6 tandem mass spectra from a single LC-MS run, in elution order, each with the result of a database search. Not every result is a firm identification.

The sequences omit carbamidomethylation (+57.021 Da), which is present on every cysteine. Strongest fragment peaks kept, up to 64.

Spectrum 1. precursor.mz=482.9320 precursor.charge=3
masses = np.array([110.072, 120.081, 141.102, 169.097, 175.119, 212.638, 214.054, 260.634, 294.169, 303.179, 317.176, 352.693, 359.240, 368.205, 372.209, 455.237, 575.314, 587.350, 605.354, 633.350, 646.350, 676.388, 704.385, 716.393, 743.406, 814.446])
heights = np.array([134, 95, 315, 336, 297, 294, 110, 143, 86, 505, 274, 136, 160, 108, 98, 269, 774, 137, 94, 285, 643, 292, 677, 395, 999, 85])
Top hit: HREPLAPASEIAR 99%
Chemical formula: C62H103N21O19; Calculated monoisotopic mass: 1445.7739 Da; Explained intensity: 75%; Observed mass: 1445.774 Da
Labelled peaks:
175.119 y1
359.240 y3
575.314 y5
646.350 y6
743.406 y7
372.209 y7²⁺
814.446 y8
294.169 b2
260.634 b4²⁺
633.350 b5
317.176 b5²⁺
704.385 b6
352.693 b6²⁺
605.354 a5
676.388 a6
141.102 internal AP-CO
169.097 internal AP
110.072 Imm-H

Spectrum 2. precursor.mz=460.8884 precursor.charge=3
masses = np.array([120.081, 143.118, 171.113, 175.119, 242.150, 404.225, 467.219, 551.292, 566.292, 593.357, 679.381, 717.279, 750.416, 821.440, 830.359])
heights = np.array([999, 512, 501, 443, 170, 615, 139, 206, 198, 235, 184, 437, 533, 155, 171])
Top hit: TDRNDDLFSAAR 90%
Chemical formula: C56H89N19O22; Calculated monoisotopic mass: 1379.6430 Da; Explained intensity: 52%; Observed mass: 1379.643 Da
Labelled peaks:
175.119 y1
404.225 y4
551.292 y5
717.279 b6
830.359 b7
120.081 Imm-F

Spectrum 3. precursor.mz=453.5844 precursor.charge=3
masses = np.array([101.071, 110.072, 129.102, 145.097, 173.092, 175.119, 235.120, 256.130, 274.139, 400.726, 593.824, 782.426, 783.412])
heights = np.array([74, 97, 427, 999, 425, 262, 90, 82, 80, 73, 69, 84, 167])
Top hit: TATATLPSLDGRR 90%
Chemical formula: C56H99N19O20; Calculated monoisotopic mass: 1357.7314 Da; Explained intensity: 77%; Observed mass: 1357.731 Da
Labelled peaks:
175.119 y1
400.726 y7²⁺
593.824 y11²⁺
173.092 b2
274.139 b3
782.426 y7-H2O
783.412 y7-NH3
256.130 b3-H2O
145.097 a2

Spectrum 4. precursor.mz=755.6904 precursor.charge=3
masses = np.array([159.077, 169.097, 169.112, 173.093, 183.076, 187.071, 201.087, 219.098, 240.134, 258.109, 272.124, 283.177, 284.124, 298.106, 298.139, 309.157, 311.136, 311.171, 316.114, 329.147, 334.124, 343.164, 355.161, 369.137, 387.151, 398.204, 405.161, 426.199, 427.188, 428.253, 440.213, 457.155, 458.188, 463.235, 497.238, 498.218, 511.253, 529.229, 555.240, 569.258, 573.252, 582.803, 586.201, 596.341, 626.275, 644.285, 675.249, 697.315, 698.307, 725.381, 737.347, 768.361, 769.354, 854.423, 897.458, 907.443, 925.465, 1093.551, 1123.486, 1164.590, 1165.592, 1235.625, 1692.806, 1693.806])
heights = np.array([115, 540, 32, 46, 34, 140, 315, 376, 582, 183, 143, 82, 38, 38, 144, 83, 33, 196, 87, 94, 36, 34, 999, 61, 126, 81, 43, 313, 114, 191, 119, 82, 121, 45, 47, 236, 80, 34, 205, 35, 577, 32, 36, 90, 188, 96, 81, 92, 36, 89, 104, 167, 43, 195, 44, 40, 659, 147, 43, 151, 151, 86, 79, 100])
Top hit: KVEAPAEEAPAAAEADAAPAADAE 99%
Chemical formula: C95H149N25O39; Calculated monoisotopic mass: 2264.0445 Da; Explained intensity: 86%; Observed mass: 2264.049 Da
Labelled peaks:
219.098 y2
334.124 y3
405.161 y4
573.252 y6
644.285 y7
428.253 b4
596.341 b6
725.381 b7
854.423 b8
925.465 b9
463.235 b9²⁺
1093.551 b11
1164.590 b12
582.803 b12²⁺
1235.625 b13
1692.806 b18
201.087 y2-H2O
316.114 y3-H2O
387.151 y4-H2O
458.188 y5-H2O
555.240 y6-H2O
626.275 y7-H2O
697.315 y8-H2O
907.443 b9-H2O
159.077 internal AD-CO
169.097 internal AP
187.071 internal AD
240.134 internal APA
258.109 internal ADA
272.124 internal AAE
298.139 internal EAP
311.171 internal APAA
329.147 internal ADAA
343.164 internal AAAE
355.161 internal DAAP
426.199 internal PAADA
440.213 internal PAAAE
498.218 internal PAEEA
511.253 internal PAAAEA
1165.592 b12 iso1
1693.806 b18 iso1

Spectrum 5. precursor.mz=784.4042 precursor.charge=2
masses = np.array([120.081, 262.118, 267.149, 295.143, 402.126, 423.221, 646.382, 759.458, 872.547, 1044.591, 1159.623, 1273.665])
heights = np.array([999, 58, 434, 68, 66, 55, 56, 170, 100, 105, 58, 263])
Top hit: FFNDGDIIEGTIVK 90%
Chemical formula: C72H110N16O23; Calculated monoisotopic mass: 1566.7930 Da; Explained intensity: 98%; Observed mass: 1566.794 Da
Labelled peaks:
646.382 y6
759.458 y7
872.547 y8
1044.591 y10
1159.623 y11
1273.665 y12
295.143 b2
267.149 a2
262.118 internal FN
402.126 internal NDGD
120.081 Imm-F

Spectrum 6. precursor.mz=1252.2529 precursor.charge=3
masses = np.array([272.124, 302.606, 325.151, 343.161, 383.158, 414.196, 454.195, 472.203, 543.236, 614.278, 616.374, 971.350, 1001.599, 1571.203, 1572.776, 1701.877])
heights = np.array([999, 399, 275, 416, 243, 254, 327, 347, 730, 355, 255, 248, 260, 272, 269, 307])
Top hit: AAEAEAAAGDDFGGQSFTSEAAGAGTLADDEALAALREK 60%
Observed mass: 3753.737 Da
Labelled peaks:
616.374 y5
272.124 b3
343.161 b4
472.203 b5
543.236 b6
614.278 b7
325.151 b4-H2O
454.195 b5-H2O

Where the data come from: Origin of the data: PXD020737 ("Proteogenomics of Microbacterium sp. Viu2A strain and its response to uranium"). This sample is of Microbacterium sp. origin. Proteins separated briefly by SDS-PAGE, excised as polyacrylamide bands, trypsin-digested; peptides analysed by nanoLC-MS/MS on a Q Exactive HF with a 180-min gradient. Conditions of this sample: strain: Viu2A. Digestion was done with trypsin. Measured on Q Exactive HF.